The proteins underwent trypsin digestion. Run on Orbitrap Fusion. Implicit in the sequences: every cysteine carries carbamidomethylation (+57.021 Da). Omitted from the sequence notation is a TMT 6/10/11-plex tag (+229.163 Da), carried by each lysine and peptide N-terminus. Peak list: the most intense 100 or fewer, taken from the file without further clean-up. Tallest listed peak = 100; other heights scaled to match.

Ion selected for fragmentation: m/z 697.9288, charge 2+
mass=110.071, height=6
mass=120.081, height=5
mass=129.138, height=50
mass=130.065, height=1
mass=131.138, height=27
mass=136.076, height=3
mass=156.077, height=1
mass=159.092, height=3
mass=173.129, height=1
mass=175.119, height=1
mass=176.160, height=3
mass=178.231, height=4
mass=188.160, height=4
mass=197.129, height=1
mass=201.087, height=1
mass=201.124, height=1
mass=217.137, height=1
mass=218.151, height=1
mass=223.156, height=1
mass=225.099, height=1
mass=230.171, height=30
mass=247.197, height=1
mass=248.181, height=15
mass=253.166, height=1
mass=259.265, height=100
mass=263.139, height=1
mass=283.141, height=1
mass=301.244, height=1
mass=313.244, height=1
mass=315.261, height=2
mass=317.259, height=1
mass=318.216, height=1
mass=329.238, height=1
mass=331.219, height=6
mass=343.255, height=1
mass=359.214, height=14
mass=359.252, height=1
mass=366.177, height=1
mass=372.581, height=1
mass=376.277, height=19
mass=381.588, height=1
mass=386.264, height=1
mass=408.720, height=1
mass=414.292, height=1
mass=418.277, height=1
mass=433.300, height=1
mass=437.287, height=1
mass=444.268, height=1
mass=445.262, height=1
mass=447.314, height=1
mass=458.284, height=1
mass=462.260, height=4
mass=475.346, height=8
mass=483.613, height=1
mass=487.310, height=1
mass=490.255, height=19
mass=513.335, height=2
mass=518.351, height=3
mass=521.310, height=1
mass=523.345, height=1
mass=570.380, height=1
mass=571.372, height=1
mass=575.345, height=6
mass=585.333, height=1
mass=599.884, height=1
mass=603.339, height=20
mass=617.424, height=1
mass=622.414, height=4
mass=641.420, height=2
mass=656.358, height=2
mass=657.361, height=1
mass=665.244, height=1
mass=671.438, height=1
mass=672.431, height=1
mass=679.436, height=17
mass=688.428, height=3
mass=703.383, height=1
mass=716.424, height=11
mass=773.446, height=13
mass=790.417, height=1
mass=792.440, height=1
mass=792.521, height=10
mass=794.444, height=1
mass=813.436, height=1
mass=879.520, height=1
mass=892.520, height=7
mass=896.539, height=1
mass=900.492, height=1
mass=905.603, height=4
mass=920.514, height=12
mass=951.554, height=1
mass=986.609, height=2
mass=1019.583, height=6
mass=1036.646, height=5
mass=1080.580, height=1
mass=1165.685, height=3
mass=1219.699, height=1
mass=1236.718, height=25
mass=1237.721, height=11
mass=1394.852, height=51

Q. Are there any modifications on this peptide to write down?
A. No modification to report.

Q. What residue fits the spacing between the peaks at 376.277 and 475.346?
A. Gap of 99.069 observed, consistent with residue mass 99.068 for valine (V).

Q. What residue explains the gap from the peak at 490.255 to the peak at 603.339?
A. A residue mass of 113.084, that of leucine or isoleucine (L/I), matches the observed gap of 113.084.

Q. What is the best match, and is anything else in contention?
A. EMLLGFVK (99%)

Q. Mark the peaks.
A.
1394.852: precursor
129.138: reporter ion
230.171: intact tag
131.138: reporter ion
603.339: b3
376.277: y1
490.255: b2
679.436: y4
359.214: b1
773.446: b5
920.514: b6
716.424: b4
792.521: y5
475.346: y2
892.520: a6
331.219: a1
1019.583: b7
575.345: a3
1036.646: y7
120.081: imm(F)
905.603: y6
462.260: a2
622.414: y3
688.428: a4
359.252: y1-NH3
585.333: b3-H2O

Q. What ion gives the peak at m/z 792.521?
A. You are looking at y5 at m/z 792.521, which corresponds to the last 5 residues (LGFVK), charge 1+.

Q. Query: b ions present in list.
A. b1, b2, b3, b4, b5, b6 and b7.